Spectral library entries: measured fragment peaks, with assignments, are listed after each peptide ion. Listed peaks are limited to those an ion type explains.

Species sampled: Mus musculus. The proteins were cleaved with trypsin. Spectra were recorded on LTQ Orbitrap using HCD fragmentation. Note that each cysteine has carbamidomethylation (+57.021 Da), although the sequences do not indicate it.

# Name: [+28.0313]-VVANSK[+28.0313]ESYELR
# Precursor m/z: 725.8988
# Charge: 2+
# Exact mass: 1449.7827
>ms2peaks
136.0748/3 imm(Y), 175.1192/10 y1, 199.1800/2 a2, 271.1771/2 y2-NH3, 288.2030/14 y2, 667.3438/9 y5, 717.3853/2 parent-NH3(2+), 796.3959/5 y6, 952.5046/2 y7, 1039.5371/7 y8
1136.5510/3 y9-NH3, 1153.5770/4 y9, 1163.6014/2 b10, 1207.6180/2 y10-NH3, 1224.6295/21 y10, 1305.6696/4 y11-H2O, 1306.6685/13 y11-NH3, 1323.6903/100 y11
Reliability: 90%